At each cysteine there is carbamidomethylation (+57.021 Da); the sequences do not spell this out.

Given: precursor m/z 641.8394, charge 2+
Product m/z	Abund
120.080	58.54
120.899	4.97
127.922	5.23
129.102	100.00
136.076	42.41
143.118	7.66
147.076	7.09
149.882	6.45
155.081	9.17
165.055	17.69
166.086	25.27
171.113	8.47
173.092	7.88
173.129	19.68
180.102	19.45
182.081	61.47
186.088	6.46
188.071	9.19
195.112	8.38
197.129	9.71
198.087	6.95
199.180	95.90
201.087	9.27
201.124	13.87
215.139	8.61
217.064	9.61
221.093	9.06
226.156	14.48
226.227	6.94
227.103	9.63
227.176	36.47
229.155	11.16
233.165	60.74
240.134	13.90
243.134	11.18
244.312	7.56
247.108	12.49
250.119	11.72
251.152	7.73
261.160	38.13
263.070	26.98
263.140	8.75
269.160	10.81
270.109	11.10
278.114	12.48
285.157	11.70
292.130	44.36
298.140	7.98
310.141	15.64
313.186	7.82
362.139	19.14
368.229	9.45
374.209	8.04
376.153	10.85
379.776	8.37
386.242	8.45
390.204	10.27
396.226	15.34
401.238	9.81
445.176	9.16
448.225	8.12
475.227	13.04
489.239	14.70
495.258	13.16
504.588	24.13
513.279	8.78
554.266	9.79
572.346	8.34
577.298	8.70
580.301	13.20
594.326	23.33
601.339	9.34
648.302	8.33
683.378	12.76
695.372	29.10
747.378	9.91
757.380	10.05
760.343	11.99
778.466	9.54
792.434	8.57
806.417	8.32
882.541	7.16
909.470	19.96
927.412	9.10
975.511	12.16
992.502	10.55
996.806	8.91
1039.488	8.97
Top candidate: LLM(ox)DVTKGVQY
P(correct): 99%
Formula: C57H95N13O18S
Explained intensity: 34%
Backbone bonds with an ion: 7 of 10
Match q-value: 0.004
Source protein: Elongation factor 2 (eef-2, P29691)
Measured neutral mass: 1281.664 Da
Order not fixed by the main ion series: K7-V9
Fragment assignments: 136.076 (imm. Y) | 182.081 (y1) | 199.180 (a2) | 227.176 (b2) | 285.157 (GVQ internal) | 292.130 (y2-H2O) | 310.141 (y2) | 362.139 (M(ox)DV internal) | 374.209 (b3) | 376.153 (LM(ox)D internal) | 386.242 (VTKG internal) | 475.227 (LM(ox)DV internal) | 489.239 (b4) | 577.298 (y5-NH3) | 594.326 (y5) | 695.372 (y6) | 909.470 (y8) | 992.502 (y9-CH4SO) | 1039.488 (y9-NH3)

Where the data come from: The biological material was derived from Caenorhabditis elegans. Digest: chymotrypsin.